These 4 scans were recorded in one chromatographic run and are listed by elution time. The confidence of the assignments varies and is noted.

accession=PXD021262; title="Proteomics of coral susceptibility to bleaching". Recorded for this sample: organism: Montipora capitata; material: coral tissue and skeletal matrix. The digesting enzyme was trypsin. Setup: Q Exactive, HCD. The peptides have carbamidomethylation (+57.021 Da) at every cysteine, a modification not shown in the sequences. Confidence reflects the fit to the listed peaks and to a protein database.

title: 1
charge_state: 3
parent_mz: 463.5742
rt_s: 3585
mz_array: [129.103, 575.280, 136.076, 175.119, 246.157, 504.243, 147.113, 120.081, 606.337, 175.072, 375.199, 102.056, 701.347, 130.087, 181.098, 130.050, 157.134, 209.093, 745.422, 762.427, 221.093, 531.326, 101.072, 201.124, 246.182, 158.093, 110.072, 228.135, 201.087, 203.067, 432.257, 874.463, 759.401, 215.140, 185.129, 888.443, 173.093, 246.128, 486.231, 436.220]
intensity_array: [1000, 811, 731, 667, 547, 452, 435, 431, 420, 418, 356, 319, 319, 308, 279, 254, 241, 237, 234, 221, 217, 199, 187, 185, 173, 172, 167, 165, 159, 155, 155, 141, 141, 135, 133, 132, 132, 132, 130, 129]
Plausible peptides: none found

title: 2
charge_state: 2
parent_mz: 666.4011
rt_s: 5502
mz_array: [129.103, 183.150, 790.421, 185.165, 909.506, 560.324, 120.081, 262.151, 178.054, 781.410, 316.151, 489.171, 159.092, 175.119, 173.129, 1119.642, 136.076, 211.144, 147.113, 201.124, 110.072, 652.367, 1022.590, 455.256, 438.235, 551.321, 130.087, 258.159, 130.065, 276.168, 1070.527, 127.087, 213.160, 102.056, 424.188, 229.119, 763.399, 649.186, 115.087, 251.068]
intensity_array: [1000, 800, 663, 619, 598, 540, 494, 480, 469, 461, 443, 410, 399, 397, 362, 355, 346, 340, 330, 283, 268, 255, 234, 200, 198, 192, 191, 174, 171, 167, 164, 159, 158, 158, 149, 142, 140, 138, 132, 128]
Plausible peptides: no reliable match

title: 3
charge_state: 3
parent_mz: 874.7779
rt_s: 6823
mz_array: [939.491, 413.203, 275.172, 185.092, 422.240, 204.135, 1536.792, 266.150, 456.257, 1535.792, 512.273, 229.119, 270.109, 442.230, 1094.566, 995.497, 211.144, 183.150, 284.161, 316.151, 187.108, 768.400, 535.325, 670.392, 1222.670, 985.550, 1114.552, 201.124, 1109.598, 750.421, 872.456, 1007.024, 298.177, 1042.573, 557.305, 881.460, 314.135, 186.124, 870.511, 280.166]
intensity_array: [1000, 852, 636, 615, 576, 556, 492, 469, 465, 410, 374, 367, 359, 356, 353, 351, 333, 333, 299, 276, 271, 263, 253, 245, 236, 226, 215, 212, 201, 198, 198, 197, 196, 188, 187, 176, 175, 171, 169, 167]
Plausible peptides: unassigned

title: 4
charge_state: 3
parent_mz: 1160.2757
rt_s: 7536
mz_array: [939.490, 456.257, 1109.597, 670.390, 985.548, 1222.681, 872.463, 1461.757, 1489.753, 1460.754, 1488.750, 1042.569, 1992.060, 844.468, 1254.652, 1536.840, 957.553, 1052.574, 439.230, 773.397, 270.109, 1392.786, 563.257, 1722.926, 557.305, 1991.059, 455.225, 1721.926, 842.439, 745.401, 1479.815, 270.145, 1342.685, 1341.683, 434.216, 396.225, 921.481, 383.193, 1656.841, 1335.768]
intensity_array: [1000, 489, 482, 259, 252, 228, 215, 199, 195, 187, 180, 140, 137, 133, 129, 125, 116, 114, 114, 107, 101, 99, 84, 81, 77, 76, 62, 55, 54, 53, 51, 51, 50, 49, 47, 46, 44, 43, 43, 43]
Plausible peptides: not identified